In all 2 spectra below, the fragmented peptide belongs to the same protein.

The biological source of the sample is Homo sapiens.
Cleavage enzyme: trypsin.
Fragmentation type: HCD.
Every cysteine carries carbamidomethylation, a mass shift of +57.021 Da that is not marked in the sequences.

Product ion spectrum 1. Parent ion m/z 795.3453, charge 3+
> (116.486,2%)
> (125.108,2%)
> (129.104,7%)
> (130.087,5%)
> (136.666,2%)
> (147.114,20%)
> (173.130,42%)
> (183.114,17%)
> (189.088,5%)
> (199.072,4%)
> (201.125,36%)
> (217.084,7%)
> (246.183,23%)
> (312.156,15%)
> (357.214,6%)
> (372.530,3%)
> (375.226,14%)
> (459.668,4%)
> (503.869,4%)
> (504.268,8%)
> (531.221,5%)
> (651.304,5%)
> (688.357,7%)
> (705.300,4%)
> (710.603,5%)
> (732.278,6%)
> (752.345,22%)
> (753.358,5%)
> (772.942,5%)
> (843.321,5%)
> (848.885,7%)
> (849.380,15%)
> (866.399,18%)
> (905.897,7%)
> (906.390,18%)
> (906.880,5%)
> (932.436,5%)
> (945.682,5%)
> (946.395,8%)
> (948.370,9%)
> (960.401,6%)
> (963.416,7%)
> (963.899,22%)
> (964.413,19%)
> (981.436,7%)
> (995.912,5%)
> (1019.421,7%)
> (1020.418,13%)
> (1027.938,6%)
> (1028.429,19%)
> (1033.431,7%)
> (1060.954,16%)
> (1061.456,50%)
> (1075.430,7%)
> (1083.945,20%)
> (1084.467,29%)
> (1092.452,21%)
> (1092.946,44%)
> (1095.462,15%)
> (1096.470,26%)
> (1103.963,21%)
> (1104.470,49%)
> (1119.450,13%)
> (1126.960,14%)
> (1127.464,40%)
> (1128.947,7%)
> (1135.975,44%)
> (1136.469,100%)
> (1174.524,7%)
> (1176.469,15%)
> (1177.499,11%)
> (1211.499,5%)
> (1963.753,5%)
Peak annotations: {"y1-H2O": 129.104, "y1-NH3": 130.087, "y1": 147.114, "a2": 173.130, "b2-H2O": 183.114, "internal SE-CO": 189.088, "internal SE-H2O": 199.072, "b2": 201.125, "internal SE": 217.084, "y2": 246.183, "b3-H2O": 312.156, "y3-H2O": 357.214, "y3": 375.226, "y4": 504.268, "b9++": 531.221, "y5": 651.304, "y6-CH4SO": 688.357, "y6": 752.345, "y7-NH3": 849.380, "y7": 866.399, "y15++": 905.897, "y16++": 963.416, "y17-NH3++": 1019.421, "y17++": 1027.938, "b9": 1061.456, "y18-NH3++": 1083.945, "y18++": 1092.452, "y18++ M+1": 1092.946, "y9": 1095.462, "y19-CH4SO++": 1103.963, "y19-CH4SO++ M+1": 1104.470, "b19++": 1119.450, "y19-H2O++": 1126.960, "y19-NH3++": 1127.464, "y19++": 1135.975, "y19++ M+1": 1136.469, "b10": 1174.524}
Leading candidate: ISEEDDRSELDDNNTM(ox)EEVK
Estimated confidence: 0.99
Other possibilities: none

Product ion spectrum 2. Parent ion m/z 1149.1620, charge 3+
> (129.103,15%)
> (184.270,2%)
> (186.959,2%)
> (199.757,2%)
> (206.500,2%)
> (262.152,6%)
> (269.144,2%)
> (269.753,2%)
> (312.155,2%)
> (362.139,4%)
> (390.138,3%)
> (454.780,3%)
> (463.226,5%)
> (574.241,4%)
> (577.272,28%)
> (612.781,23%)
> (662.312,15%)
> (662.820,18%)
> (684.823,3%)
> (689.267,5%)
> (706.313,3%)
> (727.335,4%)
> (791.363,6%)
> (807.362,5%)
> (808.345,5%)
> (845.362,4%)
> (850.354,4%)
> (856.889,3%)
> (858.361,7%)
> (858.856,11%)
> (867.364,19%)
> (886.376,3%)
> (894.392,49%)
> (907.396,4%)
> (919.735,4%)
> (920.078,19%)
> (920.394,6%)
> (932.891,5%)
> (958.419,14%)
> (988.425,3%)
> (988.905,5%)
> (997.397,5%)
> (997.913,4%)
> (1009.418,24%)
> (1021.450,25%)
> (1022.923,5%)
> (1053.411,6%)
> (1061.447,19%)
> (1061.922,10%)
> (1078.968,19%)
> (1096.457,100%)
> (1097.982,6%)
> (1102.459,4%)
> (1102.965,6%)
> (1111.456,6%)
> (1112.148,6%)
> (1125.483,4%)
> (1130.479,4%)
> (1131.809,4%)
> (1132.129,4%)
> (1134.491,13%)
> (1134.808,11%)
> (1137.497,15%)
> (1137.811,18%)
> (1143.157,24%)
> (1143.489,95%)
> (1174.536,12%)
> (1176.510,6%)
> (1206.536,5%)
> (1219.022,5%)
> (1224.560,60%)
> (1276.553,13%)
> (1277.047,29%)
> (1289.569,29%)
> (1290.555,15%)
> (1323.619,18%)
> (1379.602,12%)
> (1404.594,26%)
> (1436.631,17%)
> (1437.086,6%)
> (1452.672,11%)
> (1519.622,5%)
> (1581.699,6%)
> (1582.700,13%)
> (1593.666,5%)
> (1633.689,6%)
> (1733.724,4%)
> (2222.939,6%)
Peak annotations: {"y2": 262.152, "b3-H2O": 312.155, "internal TME": 362.139, "internal MEE": 390.138, "y4": 463.226, "b5": 574.241, "y5": 577.272, "y11++": 612.781, "y12++": 662.312, "b6": 689.267, "y6": 706.313, "y14++": 791.363, "y7": 807.362, "b7": 845.362, "y15++": 856.889, "b15-H2O++": 858.361, "b15-NH3++": 858.856, "b15++": 867.364, "y8": 894.392, "y16++": 907.396, "b16++": 932.891, "b17-NH3++": 988.905, "b17++": 997.397, "y9": 1009.418, "y18++": 1021.450, "b18-NH3++": 1053.411, "b9": 1061.447, "b18++": 1061.922, "y19++": 1078.968, "y10": 1096.457, "b19-H2O++": 1102.459, "b19-NH3++": 1102.965, "b19++": 1111.456, "p-H2O+++": 1143.157, "p-NH3+++": 1143.489, "b10": 1174.536, "y11-H2O": 1206.536, "b21++": 1219.022, "y11": 1224.560, "b22++": 1276.553, "b22++ M+1": 1277.047, "b11": 1289.569, "y12": 1323.619, "b12": 1404.594, "y25++": 1436.631, "y13": 1452.672, "y14": 1581.699, "b15": 1733.724}
Leading candidate: ISEEDDRSELDDNNTMEEVKSDSTENSNSR
Estimated confidence: 0.99
Other possibilities: none

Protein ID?
Dentin matrix acidic phosphoprotein 1 (DMP1, Q13316).

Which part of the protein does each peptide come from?
ISEEDDRSELDDNNTMEEVK (273-292), ISEEDDRSELDDNNTMEEVKSDSTENSNSR (273-302).

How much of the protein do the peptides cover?
30 out of 513 residues (6%).